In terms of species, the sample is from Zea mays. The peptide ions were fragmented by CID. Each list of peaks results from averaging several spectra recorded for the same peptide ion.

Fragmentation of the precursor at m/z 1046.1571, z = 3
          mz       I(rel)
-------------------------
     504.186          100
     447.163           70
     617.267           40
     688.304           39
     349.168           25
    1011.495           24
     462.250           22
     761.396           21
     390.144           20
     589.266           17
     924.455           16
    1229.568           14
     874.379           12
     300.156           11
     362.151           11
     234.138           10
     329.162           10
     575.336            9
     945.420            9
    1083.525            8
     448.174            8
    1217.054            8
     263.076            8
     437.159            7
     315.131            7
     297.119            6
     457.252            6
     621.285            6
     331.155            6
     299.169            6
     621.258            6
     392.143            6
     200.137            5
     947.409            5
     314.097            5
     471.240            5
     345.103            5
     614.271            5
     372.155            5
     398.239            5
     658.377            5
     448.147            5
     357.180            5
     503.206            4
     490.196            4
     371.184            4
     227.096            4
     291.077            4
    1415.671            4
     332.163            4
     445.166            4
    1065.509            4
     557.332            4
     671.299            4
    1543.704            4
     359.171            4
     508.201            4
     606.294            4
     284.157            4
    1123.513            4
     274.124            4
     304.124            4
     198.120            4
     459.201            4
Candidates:
* C[Carbamidomethyl]FVGGLAWATSNESLENAFASYGEILDSK, strong
Chemical formula: C139H206N34O47S
Intensity explained: 30%
Organism: Zea mays
Peak labels:
* 234.138 = y2
* 349.168 = y3
* 462.250 = y4
* 575.336 = y5
* 761.396 = y7
* 924.455 = y8
* 1011.495 = y9
* 1543.704 = y14
* 1123.513 = y21²⁺
* 331.155 = y3-H2O
* 1065.509 = y10-NH3
* 606.294 = y11-H2O²⁺
* 503.206 = b5-H2O
* 297.119 = int(ENA-H2O)
* 299.169 = int(GGLA)
* 300.156 = int(GEI)
* 315.131 = int(ENA)
* 329.162 = int(AWA)
* 359.171 = int(WAT)
* 437.159 = int(SYGE)
* 459.201 = int(ESLE)
* 471.240 = int(EILD)